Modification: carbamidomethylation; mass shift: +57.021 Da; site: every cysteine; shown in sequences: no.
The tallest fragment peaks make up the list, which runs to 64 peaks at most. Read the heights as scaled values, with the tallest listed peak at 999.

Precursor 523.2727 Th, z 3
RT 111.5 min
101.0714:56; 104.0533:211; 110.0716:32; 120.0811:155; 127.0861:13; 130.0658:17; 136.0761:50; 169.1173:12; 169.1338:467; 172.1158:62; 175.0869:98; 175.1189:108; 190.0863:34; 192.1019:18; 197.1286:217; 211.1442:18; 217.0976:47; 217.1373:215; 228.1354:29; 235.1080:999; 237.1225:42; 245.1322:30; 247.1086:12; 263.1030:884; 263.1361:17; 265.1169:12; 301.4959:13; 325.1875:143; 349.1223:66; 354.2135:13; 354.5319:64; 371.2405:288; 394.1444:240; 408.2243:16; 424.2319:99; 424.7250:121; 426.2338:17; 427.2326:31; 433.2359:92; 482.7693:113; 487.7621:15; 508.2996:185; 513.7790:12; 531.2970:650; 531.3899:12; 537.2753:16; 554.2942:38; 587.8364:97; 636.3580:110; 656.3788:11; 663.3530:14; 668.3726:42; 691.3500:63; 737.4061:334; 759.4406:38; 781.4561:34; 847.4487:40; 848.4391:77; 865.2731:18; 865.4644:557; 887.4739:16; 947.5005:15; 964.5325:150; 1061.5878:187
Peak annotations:
175.1189,y1 +R
371.2405,y3 +PV
508.2996,y4 +H
636.3580,y5 +Q
737.4061,y6 +T
865.4644,y7 +Q
433.2359,y7^2+
964.5325,y8 +V
482.7693,y8^2+
1061.5878,y9 +P
531.2970,y9^2+
587.8364,y10^2+ +I
263.1030,b2 +DF
394.1444,b3 +M
354.2135,y3-NH3
847.4487,y7-H2O
848.4391,y7-NH3
424.2319,y7-H2O^2+
424.7250,y7-NH3^2+
947.5005,y8-NH3
235.1080,a2
169.1338,PV-CO internal
197.1286,PV internal
211.1442,IP internal
217.1373,MI-CO internal
228.1354,VQ internal
245.1322,MI internal
325.1875,PVQ internal
426.2338,PVQT internal
554.2942,PVQTQ internal
691.3500,PVQTQH internal
101.0714,immonium Q
104.0533,immonium M
110.0716,immonium H
120.0811,immonium F
Match: DFMIPVQTQHPVR
Assignment confidence: high
Also possible: nothing close
PTMs: none | Molecular formula: C70H110N20O19S | Theoretical neutral mass: 1566.7977 Da | Error: -0.9 ppm | Explained intensity: 89% | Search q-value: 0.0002 | Cleavage: one end was not made by the enzyme | Order not shown by the fragments: D1-F2, P11-V12

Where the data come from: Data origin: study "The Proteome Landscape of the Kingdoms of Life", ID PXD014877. The sample: organism: Gallus gallus; fraction: high-pH fraction 7. Enzymatic digestion was performed using trypsin. The mass spectrometer used was Q Exactive, with HCD as the fragmentation method.